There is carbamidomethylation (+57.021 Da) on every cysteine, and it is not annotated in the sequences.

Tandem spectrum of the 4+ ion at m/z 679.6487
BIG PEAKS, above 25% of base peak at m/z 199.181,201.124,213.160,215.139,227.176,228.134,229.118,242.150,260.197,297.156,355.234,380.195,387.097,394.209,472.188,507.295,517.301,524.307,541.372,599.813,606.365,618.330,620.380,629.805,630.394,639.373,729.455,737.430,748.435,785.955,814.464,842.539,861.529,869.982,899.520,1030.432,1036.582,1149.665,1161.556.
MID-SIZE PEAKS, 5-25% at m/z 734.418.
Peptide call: LIQPPAQLVQGPPQVIHEQTPALIK
Match probability: 99%
PTMs: none
Formula: C125H207N33O34
Error: +6.4 ppm
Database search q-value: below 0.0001
Protein: Cuticle protein 79, isoform A (P45586)
Protein positions: 92-116
Peak identities:
- a2, 199.181
- internal-LV, 213.160
- b2, 227.176
- internal-VQ, 228.134
- internal-IQ, 242.150
- y2, 260.197
- internal-PAQ, 297.156
- b3, 355.234
- internal-IHE, 380.195
- internal-QPPA, 394.209
- internal-PPAQL, 507.295
- y14^3+, 524.307
- y5, 541.372
- internal-PPAQLV, 606.365
- b6, 620.380
- y13^2+, 737.430
- b7, 748.435
- y14^2+, 785.955
- y15^2+, 814.464
- b8, 861.529
- y16-NH3^2+, 869.982
- y8, 899.520
- y9, 1036.582
- y10, 1149.665

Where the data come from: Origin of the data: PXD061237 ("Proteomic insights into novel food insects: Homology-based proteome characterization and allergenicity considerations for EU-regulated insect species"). Sample details: material: dried whole insect powder. Enzyme: trypsin. The measurements were made on Q Exactive HF.